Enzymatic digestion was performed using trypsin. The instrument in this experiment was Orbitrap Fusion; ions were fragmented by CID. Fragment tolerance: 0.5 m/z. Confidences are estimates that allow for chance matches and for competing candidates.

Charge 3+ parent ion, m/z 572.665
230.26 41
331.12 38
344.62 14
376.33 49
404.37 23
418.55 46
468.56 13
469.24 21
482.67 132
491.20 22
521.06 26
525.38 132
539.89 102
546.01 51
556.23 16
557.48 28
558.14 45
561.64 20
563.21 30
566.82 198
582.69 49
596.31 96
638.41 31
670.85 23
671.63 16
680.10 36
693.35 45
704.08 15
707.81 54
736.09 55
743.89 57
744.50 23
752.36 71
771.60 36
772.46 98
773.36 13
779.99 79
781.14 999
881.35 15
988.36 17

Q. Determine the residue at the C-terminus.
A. It is lysine (K).

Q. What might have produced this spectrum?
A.
#1 [TMT6plex]-TK[TMT6plex]FENLC[Methylthio]K[TMT6plex] (confidence 99%)

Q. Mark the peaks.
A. 566.82 -> prec-H2O³⁺ | 525.38 -> y2 | 482.67 -> b4²⁺ | 539.89 -> b5²⁺ | 596.31 -> b6²⁺ | 752.36 -> y4 | 376.33 -> y1 | 418.55 -> b3²⁺ | 693.35 -> y7²⁺ | 331.12 -> b1 | 638.41 -> y3 | 670.85 -> b7²⁺

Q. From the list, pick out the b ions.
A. b1, b3, b4, b5, b6 and b7.

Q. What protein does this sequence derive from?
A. Putative heat shock protein HSP 90-alpha A5 (HSP90AA5P, Q58FG0), residues 251 to 258 (shared; other genes: 1).

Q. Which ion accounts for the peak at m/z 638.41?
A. The peak at m/z 638.41 belongs to y3, i.e. the last 3 residues (LCK), charge 1+.